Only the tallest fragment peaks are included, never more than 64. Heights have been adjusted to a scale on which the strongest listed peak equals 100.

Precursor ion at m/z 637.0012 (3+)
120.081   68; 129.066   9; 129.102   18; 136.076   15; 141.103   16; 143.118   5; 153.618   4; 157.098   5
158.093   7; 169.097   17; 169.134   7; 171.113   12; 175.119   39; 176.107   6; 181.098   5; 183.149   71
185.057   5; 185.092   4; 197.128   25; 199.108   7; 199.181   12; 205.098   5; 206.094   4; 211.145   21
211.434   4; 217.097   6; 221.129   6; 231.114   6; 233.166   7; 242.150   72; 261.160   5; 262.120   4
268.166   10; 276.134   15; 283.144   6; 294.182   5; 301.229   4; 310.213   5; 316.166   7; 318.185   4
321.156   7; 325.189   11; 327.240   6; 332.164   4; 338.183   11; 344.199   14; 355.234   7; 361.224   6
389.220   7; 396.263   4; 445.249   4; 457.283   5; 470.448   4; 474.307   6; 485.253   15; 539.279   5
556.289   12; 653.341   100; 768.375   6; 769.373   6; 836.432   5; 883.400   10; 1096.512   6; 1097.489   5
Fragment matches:
175.119,y1
338.183,y2
485.253,y3
556.289,y4
653.341,y5
768.375,y6
883.400,y7
1096.512,y10
129.066,b2
242.150,b3
355.234,b4
158.093,y1-NH3
321.156,y2-NH3
769.373,y14-NH3²⁺
327.240,a4
129.102,internal GV-CO
141.103,internal PA-CO
143.118,internal LG-CO
157.098,internal GV
169.097,internal PA
171.113,internal LG
181.098,internal TP-H2O
183.149,internal PL-CO
199.108,internal TP
211.145,internal PL
233.166,internal LF-CO
261.160,internal LF
268.166,internal PLG
316.166,internal PAF
325.189,internal PLGG
539.279,internal PLGGVD
120.081,imm. F
136.076,imm. Y
Best candidate: GALLFTPLGGVDDPAFYR
Probability: 99%
Modifications: none
Molecular formula: C90H133N21O25
Mass error: +1.9 ppm
Backbone bonds with an ion: 11 of 17
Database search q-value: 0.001
Observed mass: 1907.982 Da

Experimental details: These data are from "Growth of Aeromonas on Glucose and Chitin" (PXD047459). Species listed for the study: Aeromonas bestiarum and Aeromonas rivuli. Conditions of this sample: strain: DSM 13956; material: culture supernatant (secretome); medium: M9 minimal medium with amorphous chitin 0.5 g/L. Proteolysis: trypsin. Instrument: Q Exactive HF (fragmentation by HCD).